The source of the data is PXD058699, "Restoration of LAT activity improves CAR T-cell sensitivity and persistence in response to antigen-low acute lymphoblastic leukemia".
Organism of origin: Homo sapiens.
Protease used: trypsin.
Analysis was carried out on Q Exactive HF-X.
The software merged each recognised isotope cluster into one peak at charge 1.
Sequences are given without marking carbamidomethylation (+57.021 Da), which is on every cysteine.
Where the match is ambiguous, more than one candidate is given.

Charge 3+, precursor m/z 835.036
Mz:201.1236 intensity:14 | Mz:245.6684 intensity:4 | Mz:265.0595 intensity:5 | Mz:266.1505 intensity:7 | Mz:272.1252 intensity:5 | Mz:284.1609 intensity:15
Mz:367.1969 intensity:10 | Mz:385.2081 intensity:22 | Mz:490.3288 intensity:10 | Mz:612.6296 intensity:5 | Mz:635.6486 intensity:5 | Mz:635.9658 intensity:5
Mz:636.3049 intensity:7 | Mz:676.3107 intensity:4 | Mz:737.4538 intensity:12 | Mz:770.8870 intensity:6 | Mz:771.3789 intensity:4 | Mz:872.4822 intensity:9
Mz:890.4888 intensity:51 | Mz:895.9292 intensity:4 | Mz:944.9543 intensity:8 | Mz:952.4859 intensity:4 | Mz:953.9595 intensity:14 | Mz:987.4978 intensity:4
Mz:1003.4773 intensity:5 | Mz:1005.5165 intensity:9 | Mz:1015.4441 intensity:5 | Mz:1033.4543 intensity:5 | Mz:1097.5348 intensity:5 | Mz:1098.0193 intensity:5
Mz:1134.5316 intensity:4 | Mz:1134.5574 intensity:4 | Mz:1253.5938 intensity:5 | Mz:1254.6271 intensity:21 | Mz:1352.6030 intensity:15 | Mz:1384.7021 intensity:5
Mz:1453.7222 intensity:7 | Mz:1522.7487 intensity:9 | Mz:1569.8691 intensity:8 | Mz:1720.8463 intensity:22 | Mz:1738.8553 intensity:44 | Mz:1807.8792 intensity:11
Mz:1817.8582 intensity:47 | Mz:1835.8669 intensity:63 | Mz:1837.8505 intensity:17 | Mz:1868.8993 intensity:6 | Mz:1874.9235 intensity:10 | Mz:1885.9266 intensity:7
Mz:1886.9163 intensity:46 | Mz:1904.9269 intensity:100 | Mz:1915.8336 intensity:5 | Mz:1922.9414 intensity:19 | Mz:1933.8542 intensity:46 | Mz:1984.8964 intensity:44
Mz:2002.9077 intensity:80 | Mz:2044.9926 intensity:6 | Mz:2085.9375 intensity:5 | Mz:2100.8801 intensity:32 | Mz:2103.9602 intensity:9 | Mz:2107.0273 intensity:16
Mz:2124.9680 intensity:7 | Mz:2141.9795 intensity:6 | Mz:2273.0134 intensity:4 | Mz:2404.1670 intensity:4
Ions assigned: 490.3288 y3+, 245.6684 y3++, 890.4888 y7+, 1005.5165 y8+, 1134.5574 y9+, 1384.7021 y11+, 2100.8801 y17+, 201.1236 b2+, 872.4822 y7-H2O+, 987.4978 y8-H2O+, 1453.7222 y12-H3PO4+, 770.8870 y13-H3PO4++, 1738.8553 y15-H3PO4+, 2002.9077 y17-H3PO4+, 2103.9602 y18-H3PO4+, 284.1609 b3-H2O+, 385.2081 b4-H2O+, 272.1252 internal DGV
Interpretation: LSTTPS[Phospho]PTSS[Phospho]LHEDGVEDFR[Label:13C(6)]R[Label:13C(6)]
Match confidence: 0.45
Alternative assignments: LSTTPS[Phospho]PTS[Phospho]SLHEDGVEDFR[Label:13C(6)]R[Label:13C(6)], probability 0.20; LSTT[Phospho]PSPTSS[Phospho]LHEDGVEDFR[Label:13C(6)]R[Label:13C(6)], probability 0.10; LSTT[Phospho]PSPTS[Phospho]SLHEDGVEDFR[Label:13C(6)]R[Label:13C(6)], probability 0.05
Precursor neutral mass: 2502.086 Da